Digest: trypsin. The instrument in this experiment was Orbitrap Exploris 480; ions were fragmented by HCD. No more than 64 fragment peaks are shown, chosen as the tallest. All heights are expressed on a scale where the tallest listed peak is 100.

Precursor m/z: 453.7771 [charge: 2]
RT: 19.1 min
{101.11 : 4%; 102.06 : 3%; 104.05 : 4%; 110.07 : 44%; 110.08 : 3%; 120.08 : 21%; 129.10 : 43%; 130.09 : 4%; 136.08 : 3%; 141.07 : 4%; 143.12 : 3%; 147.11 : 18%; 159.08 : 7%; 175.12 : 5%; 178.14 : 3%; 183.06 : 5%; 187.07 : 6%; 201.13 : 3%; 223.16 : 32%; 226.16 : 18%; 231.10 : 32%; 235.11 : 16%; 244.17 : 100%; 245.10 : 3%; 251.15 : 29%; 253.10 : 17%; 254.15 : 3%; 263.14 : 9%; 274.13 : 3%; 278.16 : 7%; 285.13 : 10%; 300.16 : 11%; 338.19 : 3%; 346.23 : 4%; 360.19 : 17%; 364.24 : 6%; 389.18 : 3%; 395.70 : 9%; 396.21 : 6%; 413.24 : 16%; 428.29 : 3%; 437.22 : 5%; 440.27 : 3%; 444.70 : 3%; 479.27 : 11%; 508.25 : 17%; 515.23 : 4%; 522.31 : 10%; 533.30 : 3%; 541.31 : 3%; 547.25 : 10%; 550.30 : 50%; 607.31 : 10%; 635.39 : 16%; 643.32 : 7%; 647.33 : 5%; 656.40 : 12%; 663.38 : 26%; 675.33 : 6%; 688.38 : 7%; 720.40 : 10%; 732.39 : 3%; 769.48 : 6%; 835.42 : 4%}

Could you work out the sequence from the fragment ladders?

At charge 2+, a precursor m/z of 453.7771 gives a neutral mass of 905.540 Da.

y series, C-terminal end first, starting from the mass of water plus a proton (19.018):
y1 147.11: +128.09 = K
y2 244.17: +97.06 = P
y4 428.29: +184.12 = a gap (could be A + L/I, in either order)
y6 656.40: +228.11 = a gap (could be D + L/I, or E + V, or M + P, in either order)
y7 769.48: +113.08 = L/I
What remains between the final y ion and the whole peptide (MH+)? 137.07 = H

For the b series, read from the N-terminus and start from a proton (1.007):
b2 251.15: +250.14 = a gap (could be H + L/I, in either order)
b3 364.24: +113.09 = L/I
b4 479.27: +115.03 = D
b5 550.30: +71.03 = A
b6 663.38: +113.08 = L/I
The last b ion falls 225.16 short of MH+ minus water, which corresponds to a gap (could be K + P, in either order)

The peptide matched here is HILDAIPK; its mass is calculated as 905.533 Da. The masses do not tell L from I, so that choice is not read from the ladders.

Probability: 0.99
Fragment ions:
147.11 → y1
244.17 → y2
428.29 → y4
656.40 → y6
769.48 → y7
251.15 → b2
364.24 → b3
479.27 → b4
550.30 → b5
663.38 → b6
129.10 → y1-H2O
130.09 → y1-NH3
226.16 → y2-H2O
346.23 → b3-H2O
223.16 → a2
522.31 → a5
635.39 → a6
159.08 → internal DA-CO
187.07 → internal DA
300.16 → internal LDA
101.11 → immonium K
110.07 → immonium H